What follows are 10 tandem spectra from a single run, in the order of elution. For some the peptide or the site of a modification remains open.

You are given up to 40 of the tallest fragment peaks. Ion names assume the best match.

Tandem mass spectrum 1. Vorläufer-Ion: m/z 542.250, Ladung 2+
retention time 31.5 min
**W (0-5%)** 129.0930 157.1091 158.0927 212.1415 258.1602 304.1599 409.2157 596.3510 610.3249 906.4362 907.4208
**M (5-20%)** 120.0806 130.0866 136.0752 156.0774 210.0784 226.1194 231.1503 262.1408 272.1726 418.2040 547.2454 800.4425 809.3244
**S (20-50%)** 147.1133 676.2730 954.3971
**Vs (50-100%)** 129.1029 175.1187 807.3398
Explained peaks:
y1	175.1187
y2	304.1599
y3	418.2040
y4	547.2454
y7	954.3971
y1-H2O	157.1091
y1-NH3	158.0927
b2-H2O	258.1602
immonium F	120.0806
Best hit: KFMEENER via the M+1 peak
Certainty: 99%
PTMs: none; Calculated mass: 1081.4862 Da; Matched intensity: 32%; Organism: Rattus norvegicus; Precursor neutral mass: 1082.485 Da (M+1 peak)

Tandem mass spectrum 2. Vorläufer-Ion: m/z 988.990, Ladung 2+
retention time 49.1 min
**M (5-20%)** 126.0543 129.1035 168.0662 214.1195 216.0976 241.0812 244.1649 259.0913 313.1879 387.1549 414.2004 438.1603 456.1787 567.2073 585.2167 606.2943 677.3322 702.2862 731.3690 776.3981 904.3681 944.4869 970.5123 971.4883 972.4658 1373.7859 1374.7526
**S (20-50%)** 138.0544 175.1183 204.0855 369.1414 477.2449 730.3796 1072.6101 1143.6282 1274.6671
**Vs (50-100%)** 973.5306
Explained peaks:
y2	244.1649
y9	973.5306
y10	1072.6101
y11	1143.6282
y12	1274.6671
b2	259.0913
b3	387.1549
b6	702.2862
b8	904.3681
b2-H2O	241.0812
b3-H2O	369.1414
b4-H2O	456.1787
b5-H2O	585.2167
internal QS	216.0976
internal SKP	313.1879
Best hit: EEQSEVMAVPTSQTSKPK via the M+1 peak
Certainty: 90%
PTMs: none; Calculated mass: 1974.9568 Da; Matched intensity: 46%; Precursor neutral mass: 1975.965 Da (M+1 peak)

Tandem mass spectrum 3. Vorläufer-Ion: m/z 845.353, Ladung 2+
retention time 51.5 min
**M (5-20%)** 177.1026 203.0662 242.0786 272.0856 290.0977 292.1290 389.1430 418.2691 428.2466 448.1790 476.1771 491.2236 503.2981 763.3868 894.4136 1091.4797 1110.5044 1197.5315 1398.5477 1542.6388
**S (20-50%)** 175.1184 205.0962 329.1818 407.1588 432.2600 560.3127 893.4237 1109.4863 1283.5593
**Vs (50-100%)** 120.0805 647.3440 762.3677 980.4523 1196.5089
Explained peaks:
y1	175.1184
y4	432.2600
y5	503.2981
y6	560.3127
y7	647.3440
y8	762.3677
y9	893.4237
y10	980.4523
y11	1109.4863
y12	1196.5089
y13	1283.5593
y16	1542.6388
b2	205.0962
b3	292.1290
b4	407.1588
y11-H2O	1091.4797
b4-H2O	389.1430
b5-H2O	476.1771
a2	177.1026
internal SD	203.0662
internal SDS-H2O	272.0856
internal SDS	290.0977
internal AGSI	329.1818
immonium F	120.0805
Best hit: FGSDSSESMDSGAGSIR
Certainty: 99%
PTMs: none; Calculated mass: 1688.6948 Da; Matched intensity: 86%; Precursor neutral mass: 1688.691 Da

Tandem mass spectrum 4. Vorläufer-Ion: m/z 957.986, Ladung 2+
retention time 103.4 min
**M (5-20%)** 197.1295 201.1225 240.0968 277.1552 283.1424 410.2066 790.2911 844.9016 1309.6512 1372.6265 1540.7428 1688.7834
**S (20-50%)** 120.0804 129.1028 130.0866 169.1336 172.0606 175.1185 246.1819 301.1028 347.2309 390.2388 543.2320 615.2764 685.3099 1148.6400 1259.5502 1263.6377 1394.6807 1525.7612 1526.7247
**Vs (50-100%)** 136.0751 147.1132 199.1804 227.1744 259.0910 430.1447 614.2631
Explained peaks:
y1	147.1132
y2	246.1819
y3	347.2309
y10	1148.6400
y11	1263.6377
y12	1394.6807
y13	1525.7612
y14	1688.7834
y14++	844.9016
b2	227.1744
b3	390.2388
b10	1259.5502
y1-H2O	129.1028
y1-NH3	130.0866
a2	199.1804
internal PV-CO	169.1336
internal PV	197.1295
internal TV	201.1225
internal LY	277.1552
immonium Y	136.0751
Best hit: ILYMMDEINNPVLTVK, carrying a sodium ion in place of a proton (+21.982 Da) at an undetermined site
Certainty: 90%
Precursor neutral mass: 1913.957 Da

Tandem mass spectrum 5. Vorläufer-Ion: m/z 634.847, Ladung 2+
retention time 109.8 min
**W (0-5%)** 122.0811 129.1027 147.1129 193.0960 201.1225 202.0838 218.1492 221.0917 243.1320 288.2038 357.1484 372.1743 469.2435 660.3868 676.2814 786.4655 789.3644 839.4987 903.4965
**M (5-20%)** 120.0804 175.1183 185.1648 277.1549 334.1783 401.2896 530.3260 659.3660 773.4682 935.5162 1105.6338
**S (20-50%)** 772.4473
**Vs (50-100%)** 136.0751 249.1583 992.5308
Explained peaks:
y1	175.1183
y2	288.2038
y3	401.2896
y4	530.3260
y5	659.3660
y6	772.4473
y7	935.5162
y8	992.5308
y9	1105.6338
b2	277.1549
b3	334.1783
a2	249.1583
internal GY-CO	193.0960
internal GY	221.0917
internal LE	243.1320
internal LEQ(deam)	372.1743
immonium Y	136.0751
Best hit: YLGYLEQ(deam)LLR
Certainty: 99%
PTMs: deamidation on Q7; Calculated mass: 1267.6812 Da; Matched intensity: 86%; Organism: Bos taurus; Precursor neutral mass: 1267.679 Da

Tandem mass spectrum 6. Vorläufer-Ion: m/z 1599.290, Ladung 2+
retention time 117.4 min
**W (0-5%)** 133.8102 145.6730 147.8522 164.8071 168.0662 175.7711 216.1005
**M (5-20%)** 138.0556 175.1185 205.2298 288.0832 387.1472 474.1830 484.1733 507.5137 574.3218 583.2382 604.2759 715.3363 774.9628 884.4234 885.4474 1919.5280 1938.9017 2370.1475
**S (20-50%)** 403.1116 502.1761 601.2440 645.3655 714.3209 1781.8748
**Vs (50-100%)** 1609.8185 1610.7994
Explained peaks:
y1	175.1185
y5	574.3218
y6	645.3655
y14	1610.7994
y18	1938.9017
y22	2370.1475
b3	288.0832
b4	403.1116
b5	502.1761
b6	601.2440
b7	714.3209
b9	884.4234
b5-H2O	484.1733
b6-H2O	583.2382
a5	474.1830
internal GDDV	387.1472
Best hit: DGDDVVILGVFQGVGDPGYLQ(deam)YQDAANTLR via the M+1 peak
Certainty: 45%
Also possible: DGDDVVILGVFQGVGDPGYLQYQ(deam)DAANTLR via the M+1 peak, probability 45%
Organism: Rattus norvegicus; Precursor neutral mass: 3196.565 Da (M+1 peak)

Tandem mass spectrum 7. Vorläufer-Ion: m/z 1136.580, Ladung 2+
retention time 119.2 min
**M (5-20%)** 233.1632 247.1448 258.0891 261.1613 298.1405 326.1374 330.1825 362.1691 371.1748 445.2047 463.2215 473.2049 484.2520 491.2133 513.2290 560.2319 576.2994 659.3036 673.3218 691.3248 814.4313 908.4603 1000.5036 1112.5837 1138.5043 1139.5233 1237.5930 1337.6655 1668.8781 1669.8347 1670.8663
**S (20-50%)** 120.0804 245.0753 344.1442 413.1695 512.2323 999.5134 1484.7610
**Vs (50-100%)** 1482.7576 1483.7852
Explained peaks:
y8	814.4313
y10	999.5134
y11	1112.5837
y14	1482.7576
y16	1668.8781
b2	245.0753
b3	344.1442
b4	491.2133
b6	691.3248
b3-H2O	326.1374
b4-H2O	473.2049
b6-H2O	673.3218
internal FL-CO	233.1632
internal VF	247.1448
internal PC(cam)	258.0891
internal FL	261.1613
internal DVF	362.1691
internal PC(cam)I	371.1748
immonium F	120.0804
Best hit: EDVFLSVPC(cam)ILGQN(-nh3)GISDVVK
Certainty: 30%
Also possible: EDVFLSVPC(cam)ILGQ(-nh3)NGISDVVK, probability 5%
Precursor neutral mass: 2271.145 Da

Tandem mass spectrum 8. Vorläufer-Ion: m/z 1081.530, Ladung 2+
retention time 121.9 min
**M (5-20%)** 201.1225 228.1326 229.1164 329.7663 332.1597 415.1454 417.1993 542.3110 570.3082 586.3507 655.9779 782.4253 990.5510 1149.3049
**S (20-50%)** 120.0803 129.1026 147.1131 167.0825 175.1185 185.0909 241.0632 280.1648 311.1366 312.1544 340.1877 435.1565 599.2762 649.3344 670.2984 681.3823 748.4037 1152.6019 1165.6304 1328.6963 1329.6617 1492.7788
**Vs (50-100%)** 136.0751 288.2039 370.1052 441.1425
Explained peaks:
y1	175.1185
y2	288.2039
y10	1165.6304
y11	1328.6963
b4	415.1454
b6	599.2762
b7	670.2984
immonium F	120.0803
immonium Y	136.0751
Best hit: DDPSLAAYYQSLFSLSDLR via the M+1 peak
Certainty: 65%
Precursor neutral mass: 2161.045 Da (M+1 peak)

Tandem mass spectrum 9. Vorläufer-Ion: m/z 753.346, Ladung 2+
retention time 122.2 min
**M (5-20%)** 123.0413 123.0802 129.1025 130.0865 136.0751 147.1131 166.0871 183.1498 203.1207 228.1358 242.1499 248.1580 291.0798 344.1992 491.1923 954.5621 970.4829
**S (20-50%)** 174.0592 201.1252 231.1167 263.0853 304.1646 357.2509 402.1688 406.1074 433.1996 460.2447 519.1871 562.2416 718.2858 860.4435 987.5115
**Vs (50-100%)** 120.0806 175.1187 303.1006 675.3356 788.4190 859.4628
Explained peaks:
y1	175.1187
y2	304.1646
y3	433.1996
y4	562.2416
y5	675.3356
y6	788.4190
y7	859.4628
y8	987.5115
b2	291.0798
b3	406.1074
b4	519.1871
b6	718.2858
y8-NH3	970.4829
a2	263.0853
a4	491.1923
internal LQ	242.1499
immonium F	120.0806
Best hit: C(pyrocam)FDLQALLEEER
Certainty: 75%
Precursor neutral mass: 1504.677 Da

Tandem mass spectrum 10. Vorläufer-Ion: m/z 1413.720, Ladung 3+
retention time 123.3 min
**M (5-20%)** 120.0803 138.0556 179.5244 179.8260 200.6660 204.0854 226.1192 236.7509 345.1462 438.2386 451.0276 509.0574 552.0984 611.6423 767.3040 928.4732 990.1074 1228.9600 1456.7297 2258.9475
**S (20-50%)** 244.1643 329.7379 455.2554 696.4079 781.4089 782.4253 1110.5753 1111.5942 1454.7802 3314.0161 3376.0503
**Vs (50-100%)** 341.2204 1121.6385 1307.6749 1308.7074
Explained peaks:
y2	244.1643
y3	341.2204
y4	455.2554
y6	696.4079
y10	1121.6385
y12	1307.6749
y13	1454.7802
b10	1110.5753
y4-NH3	438.2386
b25-H2O++	1456.7297
internal PQ	226.1192
immonium F	120.0803
Best hit: TTEIIHSTLNPTWDQTIIFDDVEIFGEPQTVLQNPPK via the M+2 peak
Certainty: 60%
Precursor neutral mass: 4238.138 Da (M+2 peak)

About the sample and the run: Source organism: Rattus norvegicus. The study asks how sympathetic neurons affect cardiomyocyte network dynamics and conduction, using neonatal rat cardiomyocyte monocultures and sympathetic stellate neuron–cardiomyocyte co-cultures. Label-free proteomics compared co-cultures with myocyte monocultures. Only the co-culture runs are in this set. Sample conditions: material: neonatal cardiomyocyte and sympathetic neuron co-culture cells; treatment: co-culture with sympathetic stellate neurons. The digesting enzyme was trypsin. The instrument in this experiment was Q Exactive.